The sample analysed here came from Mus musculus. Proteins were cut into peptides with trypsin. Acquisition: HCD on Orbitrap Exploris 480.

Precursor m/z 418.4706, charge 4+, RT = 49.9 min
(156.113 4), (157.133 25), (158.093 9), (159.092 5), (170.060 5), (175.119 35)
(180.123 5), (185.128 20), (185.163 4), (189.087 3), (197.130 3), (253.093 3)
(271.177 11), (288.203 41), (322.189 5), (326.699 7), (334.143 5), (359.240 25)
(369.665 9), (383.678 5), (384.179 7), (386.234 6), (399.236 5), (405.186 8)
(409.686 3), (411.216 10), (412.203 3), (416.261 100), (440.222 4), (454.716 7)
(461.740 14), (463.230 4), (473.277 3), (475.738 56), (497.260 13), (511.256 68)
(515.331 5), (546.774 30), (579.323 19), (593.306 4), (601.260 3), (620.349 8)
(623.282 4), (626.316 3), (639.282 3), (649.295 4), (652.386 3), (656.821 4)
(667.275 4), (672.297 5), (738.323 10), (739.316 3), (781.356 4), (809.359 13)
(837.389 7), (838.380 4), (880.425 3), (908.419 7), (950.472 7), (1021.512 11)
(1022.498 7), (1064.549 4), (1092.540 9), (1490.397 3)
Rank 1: ALVHERDEAAYGALR (high, 99%)
Elemental formula: C72H115N23O23
Theoretical neutral mass: 1669.8536 Da
Mass error: -0.2 ppm
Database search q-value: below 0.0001
Protein match: Proteasome activator complex subunit 2 (Psme2, P97372)
Organism: Mus musculus
Explained peaks: 175.119 [y1], 288.203 [y2], 359.240 [y3], 180.123 [y3 2+], 416.261 [y4], 579.323 [y5], 463.230 [y12 3+], 185.128 [b2], 411.216 [b7 2+], 950.472 [b8], 475.738 [b8 2+], 1021.512 [b9], 511.256 [b9 2+], 1092.540 [b10], 546.774 [b10 2+], 656.821 [b12 2+], 158.093 [y1-NH3], 271.177 [y2-NH3], 399.236 [y4-NH3], 157.133 [a2], 1064.549 [a10]